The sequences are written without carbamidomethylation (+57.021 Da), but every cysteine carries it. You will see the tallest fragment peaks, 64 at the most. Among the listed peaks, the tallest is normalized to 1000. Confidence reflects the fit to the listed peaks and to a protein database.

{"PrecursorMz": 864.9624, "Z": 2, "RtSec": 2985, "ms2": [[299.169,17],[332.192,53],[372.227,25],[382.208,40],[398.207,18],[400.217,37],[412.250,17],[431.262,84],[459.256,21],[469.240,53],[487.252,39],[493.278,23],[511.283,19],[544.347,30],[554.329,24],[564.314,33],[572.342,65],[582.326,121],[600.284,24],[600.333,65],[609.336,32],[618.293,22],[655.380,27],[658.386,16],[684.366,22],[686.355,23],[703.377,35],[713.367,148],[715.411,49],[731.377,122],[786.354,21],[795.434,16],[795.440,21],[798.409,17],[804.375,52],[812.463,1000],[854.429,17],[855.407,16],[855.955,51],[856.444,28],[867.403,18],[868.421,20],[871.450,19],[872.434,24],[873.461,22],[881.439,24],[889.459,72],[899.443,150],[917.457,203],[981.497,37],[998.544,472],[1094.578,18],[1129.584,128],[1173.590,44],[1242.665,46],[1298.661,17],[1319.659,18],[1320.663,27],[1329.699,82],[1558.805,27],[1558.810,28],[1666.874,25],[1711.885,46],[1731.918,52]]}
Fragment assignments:
y(3) 332.192
y(4) 431.262
y(5) 544.347
y(6) 658.386
y(7) 715.411
y(8) 812.463
y(9) 998.544
y(10) 1129.584
y(11) 1242.665
y(12) 1329.699
y(15) 1558.805
b(5) 400.217
b(6) 487.252
b(7) 600.333
b(8) 731.377
b(9) 917.457
b(13) 1298.661
y(8)-NH3 795.434
b(5)-H2O 382.208
b(6)-H2O 469.240
b(7)-H2O 582.326
b(8)-H2O 713.367
b(9)-H2O 899.443
a(5) 372.227
a(6) 459.256
a(7) 572.342
a(8) 703.377
a(9) 889.459
precursor-H2O++ 855.955
precursor-NH3++ 856.444
PGNIVQ internal 609.336
Best candidate: LGTGASLMWPGNIVQGK 99%
Modified residues: none
Error: +4.3 ppm
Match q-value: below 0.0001
Residues whose order the peaks leave open: L1-G2, T3-A5, Q15-K17

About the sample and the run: The sample was prepared from Chryseobacterium nematophagum. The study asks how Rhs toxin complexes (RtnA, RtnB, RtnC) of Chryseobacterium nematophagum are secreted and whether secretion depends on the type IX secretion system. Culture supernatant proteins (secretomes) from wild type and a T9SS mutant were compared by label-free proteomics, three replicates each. Sample conditions: material: culture supernatant (secreted proteins); time: overnight culture; extract: TCA precipitation. The peptides come from proteins digested with trypsin. The data come from timsTOF HT.